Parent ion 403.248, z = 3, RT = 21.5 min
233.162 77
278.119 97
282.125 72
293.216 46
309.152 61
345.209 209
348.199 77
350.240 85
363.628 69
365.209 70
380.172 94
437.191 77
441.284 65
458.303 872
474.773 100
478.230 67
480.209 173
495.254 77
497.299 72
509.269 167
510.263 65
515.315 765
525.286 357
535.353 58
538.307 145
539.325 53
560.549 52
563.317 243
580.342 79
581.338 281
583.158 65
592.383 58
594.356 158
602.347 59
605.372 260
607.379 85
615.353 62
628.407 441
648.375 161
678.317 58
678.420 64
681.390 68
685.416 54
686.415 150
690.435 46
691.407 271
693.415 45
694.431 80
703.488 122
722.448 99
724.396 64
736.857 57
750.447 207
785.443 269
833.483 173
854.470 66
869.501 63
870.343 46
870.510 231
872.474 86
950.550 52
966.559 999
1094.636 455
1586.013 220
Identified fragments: 345.209 is y(3) +PTK | 458.303 is y(4) +L | 515.315 is y(5) +G | 628.407 is y(6) +L | 685.416 is y(7) +G | 869.501 is y(9) +PS | 966.559 is y(10) +P | 1094.636 is y(11) +K | 580.342 is b(6) | 693.415 is b(7) +L | 750.447 is b(8) +G | 497.299 is y(5)-H2O | 474.773 is y(10)-H2O++ | 539.325 is y(11)-NH3++ | 563.317 is b(6)-NH3 | 722.448 is a(8) | 509.269 is internal PPSGLG
Assignment: LKPPSGLGLPTK - 99%
Explained intensity: 49%; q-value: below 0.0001; Protein match: Aconitate hydratase, mitochondrial (PDIGIT_LOCUS11642, A0A9W4UKW9); Organism: Periconia digitata; Neutral mass: 1206.722 Da; Residues whose order the peaks leave open: P4-S5, P10-K12

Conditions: The sample under study is from Periconia digitata. Recorded for this sample: strain: Y3 (CNCM I-4278); material: mycelium. Proteolytic enzyme: trypsin. For these measurements the instrument was timsTOF Pro.